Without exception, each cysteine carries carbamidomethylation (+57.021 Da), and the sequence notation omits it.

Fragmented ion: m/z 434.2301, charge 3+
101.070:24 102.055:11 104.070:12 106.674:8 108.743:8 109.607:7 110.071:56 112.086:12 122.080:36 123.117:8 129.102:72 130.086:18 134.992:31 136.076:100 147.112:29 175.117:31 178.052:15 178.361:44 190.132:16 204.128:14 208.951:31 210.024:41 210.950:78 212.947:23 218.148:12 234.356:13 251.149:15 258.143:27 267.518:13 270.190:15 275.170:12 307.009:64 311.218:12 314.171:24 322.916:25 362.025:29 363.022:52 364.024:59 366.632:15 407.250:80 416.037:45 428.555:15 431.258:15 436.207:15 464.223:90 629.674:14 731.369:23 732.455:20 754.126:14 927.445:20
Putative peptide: RLHYGENGVQK (confident, 99%)
Chemical formula: C56H89N19O17
Calculated monoisotopic mass: 1299.6684 Da
Matched intensity: 45%
Bond coverage: 8 of 10
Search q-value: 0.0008
Measured neutral mass: 1299.668 Da
Order taken from the database: R1-L2, E6-N7
Marked peaks: 136.076 imm Y; 464.223 b8(2+); 407.250 b3; 129.102 y1-H2O; 110.071 imm H; 147.112 y1; 258.143 y2-NH3; 314.171 b5(2+); 101.070 imm Q; 731.369 y7; 927.445 b8; 130.086 y1-NH3; 428.555 prec-NH3(3+); 431.258 y4; 270.190 b2; 204.128 b3(2+); 275.170 y2; 112.086 imm R-NH3; 102.055 imm E

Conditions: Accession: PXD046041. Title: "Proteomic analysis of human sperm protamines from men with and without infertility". Sample origin: Homo sapiens. Sample details: material: sperm; extract: acid-extracted protamines, gel bands of protamine 1 and 2. Cleaved with trypsin. Source instrument: Orbitrap Fusion Lumos.